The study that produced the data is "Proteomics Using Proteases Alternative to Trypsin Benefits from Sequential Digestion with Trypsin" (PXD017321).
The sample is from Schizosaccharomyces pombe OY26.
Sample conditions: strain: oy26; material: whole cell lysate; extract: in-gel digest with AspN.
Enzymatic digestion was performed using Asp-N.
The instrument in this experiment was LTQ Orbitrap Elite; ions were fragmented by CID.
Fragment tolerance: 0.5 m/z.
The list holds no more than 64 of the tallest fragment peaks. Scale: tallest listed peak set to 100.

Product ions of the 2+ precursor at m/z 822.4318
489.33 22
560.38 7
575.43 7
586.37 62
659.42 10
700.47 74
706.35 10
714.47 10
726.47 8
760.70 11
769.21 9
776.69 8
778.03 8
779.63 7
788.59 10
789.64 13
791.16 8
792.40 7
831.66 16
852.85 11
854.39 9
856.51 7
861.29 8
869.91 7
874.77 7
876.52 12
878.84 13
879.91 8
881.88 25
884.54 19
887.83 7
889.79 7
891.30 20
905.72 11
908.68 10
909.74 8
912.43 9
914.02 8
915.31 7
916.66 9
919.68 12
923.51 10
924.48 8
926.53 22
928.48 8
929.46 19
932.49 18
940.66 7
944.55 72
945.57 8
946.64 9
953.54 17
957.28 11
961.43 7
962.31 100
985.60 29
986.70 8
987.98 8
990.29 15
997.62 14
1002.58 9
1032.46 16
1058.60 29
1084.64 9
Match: DSLMLVTALNPHIGY, 90%
PTMs: none
Chemical formula: C74H118N18O22S
Calculated monoisotopic mass: 1642.8389 Da
Explained intensity: 37%
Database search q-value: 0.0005
Protein's organism: Schizosaccharomyces pombe
Observed mass: 1642.849 Da
Identified fragments: y(4) (489.33); y(5) +P (586.37); y(6) +N (700.47); y(8) +AL (884.54); y(9) +T (985.60); y(10) +V (1084.64); b(5) (560.38); b(6) +V (659.42); b(9) +TAL (944.55); b(10) +N (1058.60); b(9)-H2O (926.53); b(9) isotope (945.57); y(9) isotope (986.70)